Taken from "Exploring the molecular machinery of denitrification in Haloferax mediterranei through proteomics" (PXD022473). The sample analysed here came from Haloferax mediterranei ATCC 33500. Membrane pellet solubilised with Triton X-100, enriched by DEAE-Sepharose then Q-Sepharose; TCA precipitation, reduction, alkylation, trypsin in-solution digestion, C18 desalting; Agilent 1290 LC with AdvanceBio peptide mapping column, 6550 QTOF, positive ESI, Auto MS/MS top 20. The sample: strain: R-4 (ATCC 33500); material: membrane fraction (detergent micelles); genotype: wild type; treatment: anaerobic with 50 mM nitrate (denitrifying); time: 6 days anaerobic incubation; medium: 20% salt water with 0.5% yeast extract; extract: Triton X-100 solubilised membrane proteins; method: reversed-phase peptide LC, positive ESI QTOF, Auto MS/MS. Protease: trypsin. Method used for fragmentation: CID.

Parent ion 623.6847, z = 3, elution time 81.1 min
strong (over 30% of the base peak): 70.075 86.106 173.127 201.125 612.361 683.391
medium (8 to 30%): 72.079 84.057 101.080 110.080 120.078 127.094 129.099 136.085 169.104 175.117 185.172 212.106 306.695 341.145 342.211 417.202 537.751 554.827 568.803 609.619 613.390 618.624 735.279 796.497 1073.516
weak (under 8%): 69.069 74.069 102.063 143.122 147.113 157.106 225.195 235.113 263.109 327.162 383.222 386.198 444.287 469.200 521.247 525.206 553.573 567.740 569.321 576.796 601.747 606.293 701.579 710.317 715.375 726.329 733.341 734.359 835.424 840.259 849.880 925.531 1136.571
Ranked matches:
#1 TVFSLGQPNEIAPAVAVR (high, 90%)
Modified residues: none; Elemental formula: C84H137N23O25; Monoisotopic mass: 1868.0156 Da; Precursor mass error: +8.9 ppm; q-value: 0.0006; Protein: Sulfatase (yidJ, I3R1T9); Protein's organism: Haloferax mediterranei
Fragment matches: imm(V) 72.079, imm(F) 120.078, y1-H2O 157.106, a2 173.127, y1 175.117, b2 201.125, y6 2+ 306.695, PNE internal 341.145, y7 2+ 342.211, SLGQ internal 386.198, b4-H2O 417.202, y4 444.287, QPNE internal 469.200, b7-H2O 715.375, y8 796.497, y9 925.531, b10 1073.516